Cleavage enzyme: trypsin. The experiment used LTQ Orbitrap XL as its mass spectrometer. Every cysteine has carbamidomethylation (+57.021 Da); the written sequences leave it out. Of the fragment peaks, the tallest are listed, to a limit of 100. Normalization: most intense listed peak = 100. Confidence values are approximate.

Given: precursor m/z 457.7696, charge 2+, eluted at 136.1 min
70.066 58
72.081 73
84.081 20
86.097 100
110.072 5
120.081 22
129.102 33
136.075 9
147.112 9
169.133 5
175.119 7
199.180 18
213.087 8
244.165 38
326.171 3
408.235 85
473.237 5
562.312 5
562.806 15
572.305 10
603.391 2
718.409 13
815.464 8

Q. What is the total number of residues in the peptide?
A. Its length is 8 residues.

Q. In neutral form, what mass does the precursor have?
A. The calculation (m/z − 1.00728) × 2 returns 913.525 Da.

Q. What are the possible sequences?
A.
- VPDLFVPK - secure, 99%

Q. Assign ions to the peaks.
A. immonium P (70.066), immonium V (72.081), immonium K-17 (84.081), immonium L/I (86.097), immonium F (120.081), y1-18 (129.102), y1 (147.112), a2 (169.133), int. PD (213.087), y2 (244.165), int. PDL (326.171), y7^2 (408.235), int. PDLF (473.237), b5 (572.305), y5 (603.391), y6 (718.409), y7 (815.464)

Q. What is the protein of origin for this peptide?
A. Electron transfer flavoprotein-ubiquinone oxidoreductase (PP_4203, Q88F95), residues 104 to 111.

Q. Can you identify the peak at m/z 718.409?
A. The peak at m/z 718.409 is the ion y6, which here means the last 6 residues (DLFVPK), charge 1+.

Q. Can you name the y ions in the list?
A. y1, y2, y5, y6 and y7.